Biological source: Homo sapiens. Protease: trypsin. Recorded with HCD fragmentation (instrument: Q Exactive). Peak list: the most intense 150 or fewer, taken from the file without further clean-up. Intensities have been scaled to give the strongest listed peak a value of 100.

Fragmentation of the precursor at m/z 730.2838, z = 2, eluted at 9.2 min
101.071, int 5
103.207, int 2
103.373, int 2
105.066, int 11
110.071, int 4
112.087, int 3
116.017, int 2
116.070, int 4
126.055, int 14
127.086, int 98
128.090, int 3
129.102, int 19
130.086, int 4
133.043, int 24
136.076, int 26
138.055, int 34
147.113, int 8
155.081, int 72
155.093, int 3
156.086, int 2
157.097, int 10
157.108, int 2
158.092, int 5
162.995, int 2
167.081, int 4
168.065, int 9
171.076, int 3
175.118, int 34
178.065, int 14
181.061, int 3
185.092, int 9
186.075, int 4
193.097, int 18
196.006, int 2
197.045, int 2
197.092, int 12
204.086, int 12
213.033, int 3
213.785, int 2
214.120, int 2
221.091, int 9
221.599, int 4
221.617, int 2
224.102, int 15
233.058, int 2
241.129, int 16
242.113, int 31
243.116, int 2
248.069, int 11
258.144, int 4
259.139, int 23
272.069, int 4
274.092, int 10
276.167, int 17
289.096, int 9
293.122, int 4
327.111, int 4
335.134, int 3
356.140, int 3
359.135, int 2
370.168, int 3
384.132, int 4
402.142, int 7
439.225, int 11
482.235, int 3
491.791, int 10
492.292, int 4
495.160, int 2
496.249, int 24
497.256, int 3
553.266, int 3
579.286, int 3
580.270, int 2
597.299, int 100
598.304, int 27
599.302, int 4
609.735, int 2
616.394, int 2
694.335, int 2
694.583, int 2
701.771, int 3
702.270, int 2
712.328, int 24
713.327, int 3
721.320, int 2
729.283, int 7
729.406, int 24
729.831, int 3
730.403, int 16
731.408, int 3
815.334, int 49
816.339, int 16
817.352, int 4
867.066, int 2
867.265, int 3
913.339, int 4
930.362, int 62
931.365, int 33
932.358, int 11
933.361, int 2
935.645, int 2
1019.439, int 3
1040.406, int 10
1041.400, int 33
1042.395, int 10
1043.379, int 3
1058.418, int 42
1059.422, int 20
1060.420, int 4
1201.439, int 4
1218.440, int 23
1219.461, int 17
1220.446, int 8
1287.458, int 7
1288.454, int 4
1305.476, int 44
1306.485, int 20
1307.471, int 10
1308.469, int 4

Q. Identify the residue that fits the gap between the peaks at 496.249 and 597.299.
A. The distance between the peaks is 101.050, which fits the residue mass of threonine (T), 101.048.

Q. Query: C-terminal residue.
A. Arginine (R).

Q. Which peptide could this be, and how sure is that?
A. PSC(cam)QDC(cam)DTGYTR
How sure: 0.99
Also possible: none in contention

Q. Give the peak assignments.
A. 101.071 Imm-Q; 112.087 Imm-R-NH3; 133.043 Imm-C(cam); 136.076 Imm-Y; 157.097 a2; 157.108 y1-H2O; 158.092 y1-NH3; 167.081 b2-H2O; 175.118 y1; 185.092 b2; 259.139 y2-NH3; 276.167 y2; 327.111 b3-H2O; 439.225 y3; 496.249 y4; 497.256 y4 iso1; 579.286 y5-H2O; 580.270 y5-NH3; 597.299 y5; 598.304 y5 iso1; 599.302 y5 iso2; 712.328 y6; 713.327 y6 iso1

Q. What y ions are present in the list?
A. y1, y2, y3, y4, y5 and y6.

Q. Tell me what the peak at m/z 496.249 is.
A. Peak at m/z 496.249, assigned y4: the last 4 residues (GYTR), charge 1+.

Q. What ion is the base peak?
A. The m/z 597.299 peak is y5, meaning the last 5 residues (TGYTR), charge 1+.